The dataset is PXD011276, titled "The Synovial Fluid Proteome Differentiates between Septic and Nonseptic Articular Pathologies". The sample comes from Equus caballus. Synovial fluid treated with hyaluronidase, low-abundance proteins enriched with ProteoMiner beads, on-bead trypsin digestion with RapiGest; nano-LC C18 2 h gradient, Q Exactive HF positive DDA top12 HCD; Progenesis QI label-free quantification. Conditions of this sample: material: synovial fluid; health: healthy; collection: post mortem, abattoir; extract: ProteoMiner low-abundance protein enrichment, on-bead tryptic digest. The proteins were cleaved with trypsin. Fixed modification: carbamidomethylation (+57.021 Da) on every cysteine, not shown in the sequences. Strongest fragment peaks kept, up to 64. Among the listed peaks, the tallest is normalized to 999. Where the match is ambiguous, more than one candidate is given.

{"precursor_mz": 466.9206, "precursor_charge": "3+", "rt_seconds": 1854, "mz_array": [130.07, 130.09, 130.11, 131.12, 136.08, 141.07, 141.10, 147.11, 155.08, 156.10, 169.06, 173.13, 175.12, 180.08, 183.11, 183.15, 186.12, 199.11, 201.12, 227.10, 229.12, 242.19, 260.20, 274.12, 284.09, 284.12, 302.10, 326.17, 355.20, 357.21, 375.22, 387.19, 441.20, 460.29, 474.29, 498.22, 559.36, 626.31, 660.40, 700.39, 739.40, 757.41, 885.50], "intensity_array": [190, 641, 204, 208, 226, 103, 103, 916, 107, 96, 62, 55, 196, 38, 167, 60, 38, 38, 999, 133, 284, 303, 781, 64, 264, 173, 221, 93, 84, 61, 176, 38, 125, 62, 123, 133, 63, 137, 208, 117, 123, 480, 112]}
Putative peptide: VEGDLKGPEVDLK
Certainty: 0.50
Not ruled out: VEGDLKGPEVDIK [0.50]
I/L variants: identical fragment masses.
Precursor neutral mass: 1397.740 Da
What each peak is for the leading candidate:
147.11  y1+
260.20  y2+
375.22  y3+
474.29  y4+
700.39  y6+
757.41  y7+
885.50  y8+
229.12  b2+
130.09  y1-NH3+
242.19  y2-H2O+
357.21  y3-H2O+
739.40  y7-H2O+
201.12  a2+
155.08  internal GP
186.12  internal KG
199.11  internal PE-CO
227.10  internal PE
284.09  internal EGD-H2O
284.12  internal GPE
302.10  internal EGD
326.17  internal PEV
441.20  internal PEVD